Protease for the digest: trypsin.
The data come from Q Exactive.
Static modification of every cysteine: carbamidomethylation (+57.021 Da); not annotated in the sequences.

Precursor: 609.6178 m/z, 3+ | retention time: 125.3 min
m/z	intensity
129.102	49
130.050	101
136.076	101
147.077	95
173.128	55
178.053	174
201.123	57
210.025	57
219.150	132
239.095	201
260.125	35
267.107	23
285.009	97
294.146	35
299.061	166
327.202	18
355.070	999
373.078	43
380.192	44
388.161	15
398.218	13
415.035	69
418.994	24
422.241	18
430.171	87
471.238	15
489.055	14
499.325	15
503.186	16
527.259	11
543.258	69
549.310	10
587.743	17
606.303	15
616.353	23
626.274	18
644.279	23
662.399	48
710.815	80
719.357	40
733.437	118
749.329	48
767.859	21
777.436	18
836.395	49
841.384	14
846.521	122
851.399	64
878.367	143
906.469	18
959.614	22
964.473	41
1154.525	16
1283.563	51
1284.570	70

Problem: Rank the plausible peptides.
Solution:
- FVSHYDELYEHLFQ (99%)

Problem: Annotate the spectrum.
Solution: 147.077 [y1]; 294.146 [y2]; 836.395 [y6]; 471.238 [b4]; 749.329 [b6]; 878.367 [b7]; 1154.525 [b9]; 1283.563 [b10]; 710.815 [b11^2+]; 130.050 [y1-NH3]; 527.259 [y4-NH3]; 219.150 [a2]; 380.192 [internal EHL]; 388.161 [internal SHY]; 398.218 [internal HLF]; 430.171 [internal YEH]; 543.258 [internal LYEH]; 136.076 [immonium Y]; 1284.570 [b10 isotope]
Probably mixed in: TGTIIAINFIR/2 at m/z 609.87, with 260.125 [b3]; 662.399 [y5]; 733.437 [y6]; 846.521 [y7]; 959.614 [y8]